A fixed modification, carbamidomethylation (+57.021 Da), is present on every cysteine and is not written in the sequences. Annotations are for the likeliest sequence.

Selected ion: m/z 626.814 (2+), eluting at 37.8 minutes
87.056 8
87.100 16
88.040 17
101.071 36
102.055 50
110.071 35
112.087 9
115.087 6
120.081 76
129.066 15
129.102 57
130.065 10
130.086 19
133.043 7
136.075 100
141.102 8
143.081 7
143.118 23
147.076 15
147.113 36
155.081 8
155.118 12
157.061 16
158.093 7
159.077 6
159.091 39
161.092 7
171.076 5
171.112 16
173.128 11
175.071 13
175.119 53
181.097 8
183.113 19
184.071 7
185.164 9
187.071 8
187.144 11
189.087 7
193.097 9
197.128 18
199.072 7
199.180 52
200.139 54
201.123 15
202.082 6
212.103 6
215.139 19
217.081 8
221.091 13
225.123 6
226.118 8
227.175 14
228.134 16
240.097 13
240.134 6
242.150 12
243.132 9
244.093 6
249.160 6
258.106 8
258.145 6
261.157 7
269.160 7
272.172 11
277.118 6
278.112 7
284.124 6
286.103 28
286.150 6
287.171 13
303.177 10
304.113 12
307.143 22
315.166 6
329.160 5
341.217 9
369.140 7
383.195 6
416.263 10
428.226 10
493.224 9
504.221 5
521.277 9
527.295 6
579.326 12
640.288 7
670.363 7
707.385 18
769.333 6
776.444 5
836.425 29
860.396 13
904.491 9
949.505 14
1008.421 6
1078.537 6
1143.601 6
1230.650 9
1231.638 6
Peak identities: 175.119 [y(1) +R]; 303.177 [y(2) +Q]; 416.263 [y(3) +L]; 579.326 [y(4) +Y]; 707.385 [y(5) +Q]; 836.425 [y(6) +E]; 949.505 [y(7) +L]; 1078.537 [y(8) +E]; 175.071 [b(2) +SS]; 304.113 [b(3) +E]; 158.093 [y(1)-NH3]; 286.150 [y(2)-NH3]; 157.061 [b(2)-H2O]; 286.103 [b(3)-H2O]; 147.076 [a(2)]; 101.071 [imm Q]; 102.055 [imm E]; 112.087 [imm R-NH3]; 136.075 [imm Y]
Sequence: SSELEQYLQR
Certainty: 0.99
Modified residues: none; Formula: C53H85N15O20; Calculated mass: 1251.6095 Da; Matched intensity: 30%; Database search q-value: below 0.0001; Source protein: Switch-associated protein 70 (SWAP70, Q9UH65); Organism: Homo sapiens; Precursor neutral mass: 1251.613 Da

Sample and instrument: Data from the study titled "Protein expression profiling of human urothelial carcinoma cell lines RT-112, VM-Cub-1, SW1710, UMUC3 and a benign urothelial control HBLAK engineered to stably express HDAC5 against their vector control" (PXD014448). The sample under study is from Homo sapiens. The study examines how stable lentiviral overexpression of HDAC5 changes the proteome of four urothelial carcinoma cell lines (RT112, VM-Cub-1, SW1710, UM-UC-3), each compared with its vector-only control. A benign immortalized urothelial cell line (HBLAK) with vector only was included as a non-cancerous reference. The sample: strain: SW1710; material: cultured cells; genotype: HDAC5 overexpression (lentiviral); health: urothelial carcinoma; medium: DMEM GlutaMAX with 10% fetal calf serum. Proteins were digested with trypsin. Acquired on Q Exactive with HCD.